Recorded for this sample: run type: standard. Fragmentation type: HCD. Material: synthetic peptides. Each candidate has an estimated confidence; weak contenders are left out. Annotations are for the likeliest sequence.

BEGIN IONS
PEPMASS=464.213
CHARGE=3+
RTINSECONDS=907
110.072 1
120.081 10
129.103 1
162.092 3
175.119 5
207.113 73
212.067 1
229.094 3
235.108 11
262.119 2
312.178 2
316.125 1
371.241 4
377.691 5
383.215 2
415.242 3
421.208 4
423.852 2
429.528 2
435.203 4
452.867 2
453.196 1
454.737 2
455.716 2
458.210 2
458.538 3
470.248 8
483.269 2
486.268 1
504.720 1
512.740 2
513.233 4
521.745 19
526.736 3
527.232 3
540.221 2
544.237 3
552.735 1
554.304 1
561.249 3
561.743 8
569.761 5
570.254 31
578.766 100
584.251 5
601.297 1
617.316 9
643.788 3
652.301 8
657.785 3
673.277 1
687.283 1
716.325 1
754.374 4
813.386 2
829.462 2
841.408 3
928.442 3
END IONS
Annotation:
* 175.119 = y1 +R
* 312.178 = y2 +H
* 383.215 = y3 +A
* 470.248 = y4 +S
* 617.316 = y5 +F
* 754.374 = y6 +H
* 377.691 = y6^2
* 841.408 = y7 +S
* 421.208 = y7^2
* 928.442 = y8 +S
* 521.745 = y9^2 +N
* 578.766 = y10^2 +N
* 652.301 = y11^2 +F
* 435.203 = y11^3
* 235.108 = b2 +SF
* 455.716 = y8-18^2
* 512.740 = y9-18^2
* 513.233 = y9-17^2
* 569.761 = y10-18^2
* 570.254 = y10-17^2
* 643.788 = y11-17^2
* 207.113 = a2
* 458.210 = p-18^3
* 458.538 = p-17^3
* 229.094 = internal-NN
* 262.119 = internal-FN
* 316.125 = internal-NNS
* 110.072 = Imm-H
* 120.081 = Imm-F
Interpretation: SFNNSSHFSAHR, 0.99
Modified residues: none; Intensity explained: 84%; Cleavages seen: 11 of 11